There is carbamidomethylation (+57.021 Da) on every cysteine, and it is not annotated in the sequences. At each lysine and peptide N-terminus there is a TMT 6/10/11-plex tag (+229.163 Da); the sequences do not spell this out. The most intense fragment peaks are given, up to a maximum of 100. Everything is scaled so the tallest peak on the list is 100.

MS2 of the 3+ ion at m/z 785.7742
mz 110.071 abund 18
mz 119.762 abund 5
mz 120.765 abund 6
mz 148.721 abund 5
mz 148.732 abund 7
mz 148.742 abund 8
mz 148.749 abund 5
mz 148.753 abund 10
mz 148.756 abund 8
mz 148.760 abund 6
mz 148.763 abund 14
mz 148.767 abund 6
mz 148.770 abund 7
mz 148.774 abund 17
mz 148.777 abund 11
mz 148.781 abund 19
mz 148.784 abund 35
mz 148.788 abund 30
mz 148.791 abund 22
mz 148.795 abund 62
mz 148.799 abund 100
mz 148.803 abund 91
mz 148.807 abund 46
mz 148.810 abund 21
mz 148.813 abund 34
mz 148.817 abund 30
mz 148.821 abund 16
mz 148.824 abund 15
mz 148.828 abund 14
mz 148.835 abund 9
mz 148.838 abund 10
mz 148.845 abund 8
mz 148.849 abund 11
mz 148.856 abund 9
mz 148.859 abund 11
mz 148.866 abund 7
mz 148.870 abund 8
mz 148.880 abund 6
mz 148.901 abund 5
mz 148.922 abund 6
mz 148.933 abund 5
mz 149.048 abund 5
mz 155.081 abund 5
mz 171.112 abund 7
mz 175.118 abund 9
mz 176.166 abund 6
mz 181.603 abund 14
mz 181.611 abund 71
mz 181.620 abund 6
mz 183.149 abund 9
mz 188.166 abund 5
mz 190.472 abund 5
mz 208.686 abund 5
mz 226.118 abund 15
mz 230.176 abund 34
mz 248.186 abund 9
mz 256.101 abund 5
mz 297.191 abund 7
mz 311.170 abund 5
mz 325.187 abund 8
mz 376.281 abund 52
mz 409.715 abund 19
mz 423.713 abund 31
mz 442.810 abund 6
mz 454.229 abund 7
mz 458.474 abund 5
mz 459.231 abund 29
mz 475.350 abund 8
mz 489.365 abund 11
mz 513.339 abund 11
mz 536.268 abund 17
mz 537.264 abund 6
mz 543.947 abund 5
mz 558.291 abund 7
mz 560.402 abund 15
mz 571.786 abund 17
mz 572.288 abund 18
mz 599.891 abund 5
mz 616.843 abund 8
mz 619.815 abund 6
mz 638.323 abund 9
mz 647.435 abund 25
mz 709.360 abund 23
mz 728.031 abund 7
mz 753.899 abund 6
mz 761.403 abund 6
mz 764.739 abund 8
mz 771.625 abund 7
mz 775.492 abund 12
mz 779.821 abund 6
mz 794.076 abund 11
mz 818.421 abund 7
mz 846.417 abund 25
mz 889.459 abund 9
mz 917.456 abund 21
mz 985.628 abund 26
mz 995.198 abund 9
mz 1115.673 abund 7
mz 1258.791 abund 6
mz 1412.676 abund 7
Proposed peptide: TFCAHAPGAVEPLQSAIK, probability 0.99
PTMs: only the fixed ones; Elemental formula: C100[13C]8H173N25[15N]2O29S; Calculated mass: 2354.2822 Da; Mass error: +7.9 ppm; Explained intensity: 26%; Cleavages seen: 12 of 17; From protein: NADH-quinone oxidoreductase subunit F (nuoF, P31979); Taxon: Escherichia coli; Measured neutral mass: 2354.301 Da
Ion assignments: immonium H = 110.071, internal-APG = 226.118, internal-PGAV = 325.187, y1 = 376.281, b5^2 = 423.713, internal-PGAVE = 454.229, b6^2 = 459.231, y2 = 489.365, b8^2 = 536.268, y3 = 560.402, b9^2 = 571.786, b9^2 13C = 572.288, b3 = 638.323, y4 = 647.435, b4 = 709.360, y5 = 775.492, a5 = 818.421, b5 = 846.417, b15-18^2 = 889.459, b6 = 917.456, y7 = 985.628

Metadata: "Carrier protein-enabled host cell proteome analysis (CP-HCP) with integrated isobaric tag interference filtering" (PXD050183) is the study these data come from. The sample under study is from Escherichia coli. DH5-alpha E. coli grown in LB, lysed, trypsin-digested, TMT-labelled and multiplexed with varying carrier proteome and BSA; analysed on Orbitrap Fusion by data-dependent MS2 or SPS-MS3 with real-time search. The sample: strain: DH5-alpha; material: cell lysate digest; medium: LB broth. The digest was prepared with trypsin. Instrument: Orbitrap Fusion; fragmentation: HCD.